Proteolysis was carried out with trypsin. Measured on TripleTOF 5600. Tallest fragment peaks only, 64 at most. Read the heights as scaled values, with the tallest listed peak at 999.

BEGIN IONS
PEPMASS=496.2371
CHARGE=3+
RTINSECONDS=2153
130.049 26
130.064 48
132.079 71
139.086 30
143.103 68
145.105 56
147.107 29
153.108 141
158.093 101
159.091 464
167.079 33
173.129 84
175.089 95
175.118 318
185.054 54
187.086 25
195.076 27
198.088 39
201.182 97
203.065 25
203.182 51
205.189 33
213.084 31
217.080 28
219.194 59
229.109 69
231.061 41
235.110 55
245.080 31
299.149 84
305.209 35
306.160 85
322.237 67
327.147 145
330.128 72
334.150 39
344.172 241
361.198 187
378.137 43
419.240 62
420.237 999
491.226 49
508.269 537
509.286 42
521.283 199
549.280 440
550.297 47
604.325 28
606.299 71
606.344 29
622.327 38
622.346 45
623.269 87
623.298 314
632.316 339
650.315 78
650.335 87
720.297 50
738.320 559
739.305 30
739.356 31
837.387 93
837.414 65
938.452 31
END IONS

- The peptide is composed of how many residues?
  A total of 9 residues.

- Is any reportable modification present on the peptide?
  Yep: an iTRAQ 8-plex tag on the N-terminus.

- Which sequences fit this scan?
  #1 [iTRAQ8plex]-DETVDDFWR [0.99]

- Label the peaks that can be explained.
  y1 +R (175.118); y2 +W (361.198); y3 +F (508.269); y4 +D (623.298); y5 +D (738.320); y6 +V (837.387); y7 +T (938.452); b1 +[iTRAQ8plex]-D (420.237); b2 +E (549.280); b3 +T (650.335); y1-17 (158.093); y2-17 (344.172); y5-18 (720.297); b3-18 (632.316); a2 (521.283); a3 (622.327); internal DD-28 (203.065); internal DD (231.061); internal VDD (330.128); immonium W (159.091)

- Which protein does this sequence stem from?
  protein-tyrosine-phosphatase (PTPRC, A0ABI7W5B3), residues 723 to 731.

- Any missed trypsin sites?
  The peptide contains none.

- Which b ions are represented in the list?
  b1, b2 and b3.

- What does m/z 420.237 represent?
  m/z 420.237 is assigned as b1, that is, the first residue (D), charge 1+.